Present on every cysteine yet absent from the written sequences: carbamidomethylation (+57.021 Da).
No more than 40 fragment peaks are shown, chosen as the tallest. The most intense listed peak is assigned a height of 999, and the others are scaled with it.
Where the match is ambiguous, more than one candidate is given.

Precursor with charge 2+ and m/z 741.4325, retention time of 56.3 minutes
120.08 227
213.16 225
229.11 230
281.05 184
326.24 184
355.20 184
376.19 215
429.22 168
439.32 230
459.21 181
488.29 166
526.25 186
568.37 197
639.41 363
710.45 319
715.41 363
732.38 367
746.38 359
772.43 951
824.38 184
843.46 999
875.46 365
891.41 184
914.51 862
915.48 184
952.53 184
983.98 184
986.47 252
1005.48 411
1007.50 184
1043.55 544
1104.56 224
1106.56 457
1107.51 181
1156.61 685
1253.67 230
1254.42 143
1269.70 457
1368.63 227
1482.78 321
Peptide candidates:
- VLILEAAGGQIELR | 99%
Molecular formula: C66H116N18O20 | Calculated monoisotopic mass: 1480.8613 Da | Precursor error: -7.3 ppm | Intensity explained: 51% | Order taken from the database: V1-L2, G9-Q10, I11-R14
Fragment matches:
843.46  y8
772.43  y7
914.51  y9
1156.61  y11
1043.55  y10
1269.70  y12
639.41  b6
715.41  y6
710.45  b7
439.32  b4
213.16  b2
568.37  b5
326.24  b3
952.53  b10

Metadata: Protease for the digest: trypsin.